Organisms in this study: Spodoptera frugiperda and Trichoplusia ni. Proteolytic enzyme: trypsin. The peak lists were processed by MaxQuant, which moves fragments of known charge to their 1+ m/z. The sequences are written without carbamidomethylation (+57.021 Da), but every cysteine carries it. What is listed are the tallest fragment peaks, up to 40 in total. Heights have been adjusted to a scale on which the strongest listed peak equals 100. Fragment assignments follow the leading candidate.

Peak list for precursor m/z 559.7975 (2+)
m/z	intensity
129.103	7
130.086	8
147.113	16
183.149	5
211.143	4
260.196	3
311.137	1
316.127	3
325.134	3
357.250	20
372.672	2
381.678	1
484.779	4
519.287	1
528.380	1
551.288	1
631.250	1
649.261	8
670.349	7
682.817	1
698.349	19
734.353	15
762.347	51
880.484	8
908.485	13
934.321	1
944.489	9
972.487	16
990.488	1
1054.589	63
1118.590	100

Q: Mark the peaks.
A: 147.113 y1 +K; 260.196 y2 +L; 357.250 y3 +P; 649.261 b5; 325.134 b5++; 762.347 b6 +L; 381.678 b6++; 972.487 b8 +PL; 129.103 y1-H2O; 130.086 y1-NH3; 631.250 b5-H2O; 316.127 b5-H2O++; 698.349 b6-CH4SO; 372.672 b6-H2O++; 908.485 b8-CH4SO; 734.353 a6; 944.489 a8; 551.288 parent-NH3++; 1118.590 parent

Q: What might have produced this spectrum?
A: REM(+15.99)ESLPLK
Posterior probability: 0.98

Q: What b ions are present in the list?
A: b5, b6 and b8.

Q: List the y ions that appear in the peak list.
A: y1, y2 and y3.

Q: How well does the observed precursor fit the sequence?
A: The expected m/z is 559.7973, making the error +0.3 ppm.